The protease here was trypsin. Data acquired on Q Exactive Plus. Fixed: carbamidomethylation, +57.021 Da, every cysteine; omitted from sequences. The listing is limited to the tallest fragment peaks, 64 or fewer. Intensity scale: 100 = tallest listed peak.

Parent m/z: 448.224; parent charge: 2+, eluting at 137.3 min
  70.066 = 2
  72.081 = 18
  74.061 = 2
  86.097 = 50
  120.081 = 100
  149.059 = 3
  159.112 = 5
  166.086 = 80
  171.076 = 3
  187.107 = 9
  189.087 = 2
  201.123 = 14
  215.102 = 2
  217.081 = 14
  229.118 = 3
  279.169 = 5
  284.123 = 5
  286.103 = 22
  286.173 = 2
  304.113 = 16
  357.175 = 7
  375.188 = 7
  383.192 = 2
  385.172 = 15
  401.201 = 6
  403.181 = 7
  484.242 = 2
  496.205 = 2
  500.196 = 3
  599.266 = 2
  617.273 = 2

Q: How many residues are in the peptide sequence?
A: Its length is 8 residues.

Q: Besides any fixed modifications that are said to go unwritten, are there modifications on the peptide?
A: None.

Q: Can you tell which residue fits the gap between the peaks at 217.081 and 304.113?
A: The interval measures 87.032 and matches serine (S), residue mass 87.032.

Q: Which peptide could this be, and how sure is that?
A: TDSVVDLF
Estimated probability: 0.98

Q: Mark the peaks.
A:
- y1 +F, 166.086
- y2 +L, 279.169
- b2 +TD, 217.081
- b3 +S, 304.113
- b4 +V, 403.181
- b6 +VD, 617.273
- b3-H2O, 286.103
- b4-H2O, 385.172
- b5-H2O, 484.242
- b6-H2O, 599.266
- a1, 74.061
- a2, 189.087
- a4, 375.188
- int. SV-CO, 159.112
- int. SV, 187.107
- int. DL-CO, 201.123
- int. VD, 215.102
- int. DL, 229.118
- int. SVV, 286.173
- int. DSVV, 401.201
- immonium V, 72.081
- immonium L/I, 86.097
- immonium F, 120.081